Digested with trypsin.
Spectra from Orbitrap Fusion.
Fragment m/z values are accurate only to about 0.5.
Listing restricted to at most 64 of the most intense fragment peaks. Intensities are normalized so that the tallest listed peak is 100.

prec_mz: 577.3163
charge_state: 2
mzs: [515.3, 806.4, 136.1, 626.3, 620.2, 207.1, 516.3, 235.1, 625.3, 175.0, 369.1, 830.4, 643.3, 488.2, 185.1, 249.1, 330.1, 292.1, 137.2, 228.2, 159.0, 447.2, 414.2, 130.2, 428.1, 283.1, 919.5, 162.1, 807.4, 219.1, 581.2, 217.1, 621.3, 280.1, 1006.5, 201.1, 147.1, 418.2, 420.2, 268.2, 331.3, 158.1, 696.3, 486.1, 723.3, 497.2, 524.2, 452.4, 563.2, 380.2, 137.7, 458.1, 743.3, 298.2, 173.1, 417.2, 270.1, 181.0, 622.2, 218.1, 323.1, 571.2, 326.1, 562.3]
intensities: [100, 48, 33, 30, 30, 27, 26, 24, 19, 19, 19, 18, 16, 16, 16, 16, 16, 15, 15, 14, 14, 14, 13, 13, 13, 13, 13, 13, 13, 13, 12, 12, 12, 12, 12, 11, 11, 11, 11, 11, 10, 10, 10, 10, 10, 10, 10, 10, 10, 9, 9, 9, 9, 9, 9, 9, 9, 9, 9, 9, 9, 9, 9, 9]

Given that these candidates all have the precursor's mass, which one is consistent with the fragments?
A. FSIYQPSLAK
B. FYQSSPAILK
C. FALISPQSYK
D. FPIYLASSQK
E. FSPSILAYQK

FSIYQPSLAK (A).

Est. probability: 0.99
Matched peaks:
* 147.1 = y1
* 418.2 = y4
* 515.3 = y5
* 643.3 = y6
* 806.4 = y7
* 919.5 = y8
* 1006.5 = y9
* 235.1 = b2
* 201.1 = y2-NH3
* 625.3 = y6-H2O
* 626.3 = y6-NH3
* 217.1 = b2-H2O
* 330.1 = b3-H2O
* 207.1 = a2
* 136.1 = immonium Y
* 516.3 = y5 M+1
* 807.4 = y7 M+1